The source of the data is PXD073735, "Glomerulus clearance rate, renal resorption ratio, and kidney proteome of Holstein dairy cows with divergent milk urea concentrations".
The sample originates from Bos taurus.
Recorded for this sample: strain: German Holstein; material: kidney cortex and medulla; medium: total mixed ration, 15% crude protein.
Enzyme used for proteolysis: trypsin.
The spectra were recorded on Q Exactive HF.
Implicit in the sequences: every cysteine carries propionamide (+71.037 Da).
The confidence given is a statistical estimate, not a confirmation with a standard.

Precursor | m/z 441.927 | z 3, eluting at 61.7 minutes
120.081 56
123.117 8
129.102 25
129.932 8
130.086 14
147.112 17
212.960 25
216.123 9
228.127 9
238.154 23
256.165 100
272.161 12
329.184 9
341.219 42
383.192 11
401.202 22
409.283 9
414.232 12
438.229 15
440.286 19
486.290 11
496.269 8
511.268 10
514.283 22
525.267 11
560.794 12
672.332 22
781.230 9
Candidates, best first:
* IVQVIVFSYGAK | 0.99
Modifications: none | Formula: C64H102N14O16 | Calculated mass: 1322.7598 Da | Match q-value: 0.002 | Precursor neutral mass: 1322.759 Da | Residues the ladder does not order: I1-Q3, I5-V6, Y9-A11
Peak assignments: 120.081: imm. F; 129.102: y1-H2O; 130.086: y1-NH3; 147.112: y1; 341.219: b3; 438.229: y4; 440.286: b4; 525.267: y5; 672.332: y6